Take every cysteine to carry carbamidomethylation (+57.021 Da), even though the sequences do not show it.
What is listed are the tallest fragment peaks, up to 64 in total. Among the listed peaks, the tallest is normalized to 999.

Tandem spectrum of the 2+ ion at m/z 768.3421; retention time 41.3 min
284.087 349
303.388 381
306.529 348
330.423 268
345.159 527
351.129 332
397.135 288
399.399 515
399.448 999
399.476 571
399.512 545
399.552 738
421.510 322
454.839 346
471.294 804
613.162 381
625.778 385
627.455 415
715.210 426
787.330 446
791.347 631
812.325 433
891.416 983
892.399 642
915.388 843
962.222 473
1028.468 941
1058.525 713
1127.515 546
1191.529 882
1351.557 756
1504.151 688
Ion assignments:
| m/z | ion |
|---|---|
| 787.330 | y6 |
| 915.388 | y7 |
| 1028.468 | y8 |
| 1191.529 | y9 |
| 1351.557 | y10 |
| 345.159 | b3 |
First choice: ALCYIQM[Oxidation]QDYSK
Probability correct: 90%
Modified residues: oxidation on M7
Molecular formula: C66H102N16O22S2
Precursor error: -6.5 ppm
Intensity explained: 25%
Species: Schistosoma mansoni
Precursor neutral mass: 1534.670 Da
Stretches of unproven order: A1-L2, M7-K12

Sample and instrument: The sample was obtained from Schistosoma mansoni. The sample: material: esophageal fragment of adult worm; time: adult, 45 days after mouse infection. Enzyme: trypsin. The mass spectrometer used for acquisition was Q Exactive HF.